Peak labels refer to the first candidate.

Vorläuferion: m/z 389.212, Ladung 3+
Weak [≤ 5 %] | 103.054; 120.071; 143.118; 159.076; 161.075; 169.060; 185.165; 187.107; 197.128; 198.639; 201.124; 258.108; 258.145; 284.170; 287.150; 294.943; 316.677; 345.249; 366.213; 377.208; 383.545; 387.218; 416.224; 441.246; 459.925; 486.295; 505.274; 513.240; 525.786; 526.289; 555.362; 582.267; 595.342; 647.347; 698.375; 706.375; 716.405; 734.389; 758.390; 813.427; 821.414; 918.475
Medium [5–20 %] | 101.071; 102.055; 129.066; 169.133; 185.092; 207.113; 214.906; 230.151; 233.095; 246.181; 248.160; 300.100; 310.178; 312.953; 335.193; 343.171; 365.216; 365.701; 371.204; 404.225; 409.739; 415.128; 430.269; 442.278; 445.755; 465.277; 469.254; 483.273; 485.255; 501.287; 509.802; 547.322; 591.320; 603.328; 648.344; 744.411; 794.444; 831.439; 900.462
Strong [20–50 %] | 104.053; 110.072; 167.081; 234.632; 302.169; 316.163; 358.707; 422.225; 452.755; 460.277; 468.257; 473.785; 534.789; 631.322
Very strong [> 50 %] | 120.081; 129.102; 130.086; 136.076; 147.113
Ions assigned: y1 at 147.113, y2 at 248.160, y3 at 335.193, y4 at 422.225, y6 at 698.375, y8 2+ at 485.255, y9 2+ at 534.789, b2 at 197.128, b4 at 468.257, b4 2+ at 234.632, b5 at 631.322, b5 2+ at 316.163, b6 at 744.411, b7 at 831.439, b7 2+ at 416.224, b8 at 918.475, y1-H2O at 129.102, y1-NH3 at 130.086, y2-H2O at 230.151, y9-H2O 2+ at 525.786, b7-H2O at 813.427, b8-H2O at 900.462, a2 at 169.133, a5 at 603.328, a6 at 716.405, int VRD at 371.204, imm Y at 136.076, y9-H2O 2+ isotope at 526.289
Hits: {"PVRDYLSSTK": 0.99}
Elemental formula: C51H84N14O17
Bonds covered: 8 of 9
Protein: Reticulon-3 (Rtn3, Q9ES97)
Taxon: Mus musculus
Observed mass: 1164.614 Da
Stretches of unproven order: R3-D4

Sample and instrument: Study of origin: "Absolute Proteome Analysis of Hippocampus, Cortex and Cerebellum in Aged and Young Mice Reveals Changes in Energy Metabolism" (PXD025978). Biological source: Mus musculus. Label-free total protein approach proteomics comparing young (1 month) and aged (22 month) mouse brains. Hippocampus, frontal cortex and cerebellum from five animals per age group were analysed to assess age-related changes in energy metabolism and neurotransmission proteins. Conditions of this sample: strain: C57BL/10J; extract: SDS lysate, MED FASP LysC and trypsin digest. Protein cleavage by trypsin. Instrument = Q Exactive HF; fragmentation = HCD.